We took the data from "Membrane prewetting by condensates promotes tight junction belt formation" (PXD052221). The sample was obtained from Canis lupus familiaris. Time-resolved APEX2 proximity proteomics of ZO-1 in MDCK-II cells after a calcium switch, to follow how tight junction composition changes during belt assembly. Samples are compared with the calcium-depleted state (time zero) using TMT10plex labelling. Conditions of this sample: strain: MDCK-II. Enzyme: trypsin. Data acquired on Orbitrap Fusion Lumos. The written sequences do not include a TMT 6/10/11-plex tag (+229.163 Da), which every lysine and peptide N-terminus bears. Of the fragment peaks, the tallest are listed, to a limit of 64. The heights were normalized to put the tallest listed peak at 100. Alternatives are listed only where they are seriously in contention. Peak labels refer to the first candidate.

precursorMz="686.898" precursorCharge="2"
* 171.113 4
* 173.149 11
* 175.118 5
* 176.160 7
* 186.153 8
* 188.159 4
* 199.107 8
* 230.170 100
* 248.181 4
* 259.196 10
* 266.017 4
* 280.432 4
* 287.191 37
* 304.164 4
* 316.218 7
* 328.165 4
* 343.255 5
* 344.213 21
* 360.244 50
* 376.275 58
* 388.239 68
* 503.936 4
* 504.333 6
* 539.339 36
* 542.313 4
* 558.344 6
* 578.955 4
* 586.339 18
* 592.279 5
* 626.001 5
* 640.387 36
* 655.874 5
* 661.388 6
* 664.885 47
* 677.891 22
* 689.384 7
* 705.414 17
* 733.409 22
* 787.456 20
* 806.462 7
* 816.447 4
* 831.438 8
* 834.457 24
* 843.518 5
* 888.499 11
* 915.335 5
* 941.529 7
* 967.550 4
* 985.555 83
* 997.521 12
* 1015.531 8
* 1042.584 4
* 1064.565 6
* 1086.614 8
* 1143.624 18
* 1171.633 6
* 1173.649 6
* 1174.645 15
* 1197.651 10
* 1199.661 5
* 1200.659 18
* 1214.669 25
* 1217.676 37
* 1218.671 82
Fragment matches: 171.11 = int. TP-CO | 199.11 = int. TP | 230.17 = intact tag | 259.20 = a1 | 287.19 = b1 | 360.24 = a2 | 376.28 = y1 | 388.24 = b2 | 539.34 = y2 | 558.34 = a4 | 586.34 = b4 | 640.39 = y3 | 677.89 = prec-H2O^2 | 705.41 = a5 | 733.41 = b5 | 787.46 = y4 | 806.46 = a6 | 816.45 = b6-H2O | 834.46 = b6 | 888.50 = y5 | 967.55 = y6-H2O | 985.56 = y6 | 997.52 = b7
Best match: GTPTFTYK
Conf.: 0.99
Molecular formula: C59[13C]8H103N11[15N]2O17 | Matched intensity: 59% | Cleavages seen: 7 of 7 | From protein: Syntaxin-binding protein 2 (STXBP2, Q28288) | Position in protein: 93-100 | Organism: Canis lupus | Observed mass: 1371.781 Da | Order not shown by the fragments: none